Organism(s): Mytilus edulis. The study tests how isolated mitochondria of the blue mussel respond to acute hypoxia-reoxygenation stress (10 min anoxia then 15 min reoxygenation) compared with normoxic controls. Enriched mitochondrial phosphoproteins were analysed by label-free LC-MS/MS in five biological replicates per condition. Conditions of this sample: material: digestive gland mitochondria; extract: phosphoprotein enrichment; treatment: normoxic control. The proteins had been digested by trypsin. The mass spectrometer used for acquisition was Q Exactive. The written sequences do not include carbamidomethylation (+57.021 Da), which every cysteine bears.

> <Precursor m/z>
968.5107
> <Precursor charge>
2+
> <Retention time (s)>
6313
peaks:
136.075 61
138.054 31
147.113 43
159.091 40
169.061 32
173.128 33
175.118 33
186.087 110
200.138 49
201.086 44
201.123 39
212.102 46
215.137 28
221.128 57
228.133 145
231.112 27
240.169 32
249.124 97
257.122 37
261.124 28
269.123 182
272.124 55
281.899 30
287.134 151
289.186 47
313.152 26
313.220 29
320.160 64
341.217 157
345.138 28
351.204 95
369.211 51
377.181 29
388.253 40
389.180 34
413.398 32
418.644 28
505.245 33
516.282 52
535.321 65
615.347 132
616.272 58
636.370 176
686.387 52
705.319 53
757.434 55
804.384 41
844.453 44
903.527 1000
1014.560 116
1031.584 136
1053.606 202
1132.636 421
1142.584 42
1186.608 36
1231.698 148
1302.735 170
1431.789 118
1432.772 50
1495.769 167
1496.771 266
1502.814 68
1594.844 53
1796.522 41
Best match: GQTFAEAVTQPGITFVAAK (0.99)
Modifications: none
Molecular formula: C88H138N22O27
Calculated mass: 1935.0102 Da
Mass error: -1.7 ppm
Explained intensity: 66%
Cleavages seen: 14 of 18
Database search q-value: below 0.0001
Matched peaks: y1+ 147.113, b2-NH3+ 169.061, b2+ 186.087, y2-H2O+ 200.138, int AE 201.086, y2-NH3+ 201.123, int IT 215.137, int TF-CO 221.128, int TF-H2O 231.112, int TF 249.124, b3-H2O+ 269.123, int AEA 272.124, b3+ 287.134, y3+ 289.186, int TFA 320.160, int PGIT 369.211, int QTF 377.181, y4+ 388.253, int PGITF 516.282, y5+ 535.321, int PGITFV 615.347, b6-H2O+ 616.272, y6+ 636.370, b7+ 705.319, b8+ 804.384, y9+ 903.527, y10-NH3+ 1014.560, y10+ 1031.584, y11+ 1132.636, y12+ 1231.698, y13+ 1302.735, y14+ 1431.789, y15+ 1502.814